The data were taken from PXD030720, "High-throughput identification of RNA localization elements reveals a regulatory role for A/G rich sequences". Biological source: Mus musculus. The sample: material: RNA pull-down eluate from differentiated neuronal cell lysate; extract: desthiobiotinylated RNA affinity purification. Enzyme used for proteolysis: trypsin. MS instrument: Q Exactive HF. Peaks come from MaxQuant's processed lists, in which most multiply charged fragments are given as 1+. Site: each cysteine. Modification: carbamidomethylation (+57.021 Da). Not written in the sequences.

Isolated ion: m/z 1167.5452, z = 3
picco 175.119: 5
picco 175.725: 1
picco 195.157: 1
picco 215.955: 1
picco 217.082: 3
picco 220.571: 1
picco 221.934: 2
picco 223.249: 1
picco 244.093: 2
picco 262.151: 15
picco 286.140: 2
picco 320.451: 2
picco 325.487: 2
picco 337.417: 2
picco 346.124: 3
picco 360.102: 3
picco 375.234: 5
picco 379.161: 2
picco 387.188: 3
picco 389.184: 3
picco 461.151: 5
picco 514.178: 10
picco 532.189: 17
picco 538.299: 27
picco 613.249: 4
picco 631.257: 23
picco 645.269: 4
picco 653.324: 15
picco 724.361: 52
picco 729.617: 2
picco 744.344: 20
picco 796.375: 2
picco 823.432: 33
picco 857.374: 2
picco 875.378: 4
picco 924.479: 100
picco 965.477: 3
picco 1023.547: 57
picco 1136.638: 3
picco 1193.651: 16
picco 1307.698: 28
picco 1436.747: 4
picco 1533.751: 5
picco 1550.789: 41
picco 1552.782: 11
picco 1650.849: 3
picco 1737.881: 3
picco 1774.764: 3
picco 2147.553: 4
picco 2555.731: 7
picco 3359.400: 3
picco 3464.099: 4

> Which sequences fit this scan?
TDEDAVLMDGLTESDTASVNENGLVTVADYISR
Match confidence: confident
Also possible: none

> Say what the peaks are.
y1+: 175.119
b2+: 217.082
int(NE): 244.093
y2+: 262.151
int(DAV): 286.140
b3+: 346.124
int(DED): 360.102
y3+: 375.234
int(DGLT): 387.188
b4+: 461.151
b5-H2O+: 514.178
b5+: 532.189
y4+: 538.299
b6-H2O+: 613.249
b6+: 631.257
y5+: 653.324
y6+: 724.361
b7+: 744.344
y7+: 823.432
b8-H2O+: 857.374
b8+: 875.378
y8+: 924.479
y9+: 1023.547
y10+: 1136.638
y11+: 1193.651
y12+: 1307.698
y13+: 1436.747
y14-NH3+: 1533.751
y14+: 1550.789

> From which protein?
Isoform C of RNA-binding protein FXR1 (Fxr1, Q61584-4), residues 540 to 572.

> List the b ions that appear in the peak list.
b2, b3, b4, b5, b6, b7 and b8.